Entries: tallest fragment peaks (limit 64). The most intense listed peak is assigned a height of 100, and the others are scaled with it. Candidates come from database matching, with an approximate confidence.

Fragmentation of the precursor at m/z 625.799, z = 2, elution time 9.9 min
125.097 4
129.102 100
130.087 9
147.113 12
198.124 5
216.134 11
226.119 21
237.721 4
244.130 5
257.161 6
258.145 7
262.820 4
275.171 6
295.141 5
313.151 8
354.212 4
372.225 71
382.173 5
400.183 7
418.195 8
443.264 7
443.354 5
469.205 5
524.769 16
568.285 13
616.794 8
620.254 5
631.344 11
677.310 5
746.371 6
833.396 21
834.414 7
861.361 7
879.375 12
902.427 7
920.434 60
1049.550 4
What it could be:
1. DSKSSN(deam)TSAPQK	secure
Theoretical neutral mass: 1249.5786 Da
Matched intensity: 90%
Bond coverage: 10 of 11
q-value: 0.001
Protein match: 40S ribosomal protein S6 (LOC113503306, A0A7E5WJQ8)
Location: 242-253
Species: Trichoplusia ni
Measured neutral mass: 1249.583 Da
Order taken from the database: T7-S8
Peak identities: 129.102 = y_1-H2O, 130.087 = y_1-NH3, 147.113 = y_1, 198.124 = int. PQ-CO, 216.134 = int. SK, 226.119 = int. PQ, 257.161 = y_2-H2O, 258.145 = y_2-NH3, 275.171 = y_2, 313.151 = b_3-H2O, 354.212 = y_3-H2O, 372.225 = y_3, 400.183 = b_4-H2O, 418.195 = b_4, 443.264 = y_4, 524.769 = y_10++, 568.285 = y_11++, 616.794 = parent-H2O++, 620.254 = b_6, 631.344 = y_6, 746.371 = y_7, 833.396 = y_8, 861.361 = b_9-H2O, 879.375 = b_9, 902.427 = y_9-H2O, 920.434 = y_9

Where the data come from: Material from Trichoplusia ni was analysed. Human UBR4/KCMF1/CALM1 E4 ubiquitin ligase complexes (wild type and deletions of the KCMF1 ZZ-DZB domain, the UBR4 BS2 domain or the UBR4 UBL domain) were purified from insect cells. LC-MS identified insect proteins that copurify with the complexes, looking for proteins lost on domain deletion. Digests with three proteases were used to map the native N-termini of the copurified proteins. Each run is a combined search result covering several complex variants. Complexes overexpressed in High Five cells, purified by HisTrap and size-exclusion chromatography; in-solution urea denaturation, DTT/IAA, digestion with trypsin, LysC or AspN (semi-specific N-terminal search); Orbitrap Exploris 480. Sample conditions: strain: High Five cells; material: purified recombinant human UBR4/KCMF1/CALM1 complex with copurified insect proteins; extract: HisTrap affinity and size-exclusion purification. Digestion: Asp-N. For these measurements the instrument was Orbitrap Exploris 480 and fragmentation was done by HCD.